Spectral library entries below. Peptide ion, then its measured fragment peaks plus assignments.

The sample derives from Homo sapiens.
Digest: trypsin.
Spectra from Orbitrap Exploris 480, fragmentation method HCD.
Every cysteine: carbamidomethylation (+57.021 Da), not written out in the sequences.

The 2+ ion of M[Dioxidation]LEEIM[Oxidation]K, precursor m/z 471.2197
[129.102 66] y1-H2O
[130.086 23] y1-NH3
[136.043 28] a1
[136.076 18]
[147.113 62] y1
[175.119 14]
[180.102 12]
[199.181 14]
[204.105 18]
[212.139 11]
[215.139 27] int(LE-CO)
[227.294 128]
[227.302 16]
[230.150 31] y2-CH4SO
[233.132 19] int(IM[Oxidation]-CO)
[243.134 14] int(LE)
[249.127 999] a2
[259.093 24] int(EE)
[261.127 15] int(IM[Oxidation])
[276.137 11] y2-H2O
[277.122 135] b2
[288.203 30]
[294.148 112] y2
[343.234 17] y3-CH4SO
[354.166 19] int(LEE-H2O)
[358.208 56]
[372.177 19] int(LEE)
[389.704 16] y6(2+)
[390.169 11] int(EIM[Oxidation])
[406.164 33] b3
[407.233 68] y3
[439.221 48] precursor-CH4SO(2+)
[453.282 18]
[454.266 26]
[501.201 12]
[518.264 17] y4-H2O
[535.207 36] b4
[536.275 81] y4
[583.309 54]
[601.319 178] y5-CH4SO
[629.297 15]
[647.307 72] y5-H2O
[654.345 16]
[665.318 359] y5
[681.313 18]
[714.276 14]
[714.404 13] y6-CH4SO
[716.395 17]
[778.403 24] y6
[813.447 41]
Confidence: 90%

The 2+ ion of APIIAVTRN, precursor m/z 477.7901
[120.081 167]
[123.117 175]
[128.107 73]
[129.102 130]
[133.061 169] y1
[136.076 228]
[141.102 178] a2
[147.113 89]
[157.133 100]
[169.097 389] b2
[170.060 61]
[175.119 100]
[183.149 228]
[184.170 230]
[185.128 54]
[199.180 392]
[211.144 95]
[216.123 163]
[227.175 67]
[227.296 999]
[239.114 74]
[241.082 46]
[262.129 149]
[263.132 172]
[277.128 116]
[282.181 257] b3
[301.129 95]
[320.139 52]
[324.228 51] int(PII)
[338.182 166]
[348.134 52]
[352.198 59]
[362.181 66]
[367.270 77] a4
[390.210 52] y3
[395.265 77] b4
[410.879 63]
[416.261 44]
[437.183 48]
[442.271 204] y8(2+)
[452.270 47]
[471.570 57]
[474.199 80]
[489.277 152] y4
[491.225 232]
[495.834 52]
[556.289 63]
[559.356 87]
[560.315 548] y5
[569.283 48]
[580.308 73]
[582.315 43]
[601.296 61]
[672.335 112]
[673.398 699] y6
[676.377 58]
[712.304 138]
[729.330 150]
[771.405 75]
[786.484 308] y7
[795.450 50]
[823.444 55]
[842.416 133]
[1177.245 44]
Confidence: 99%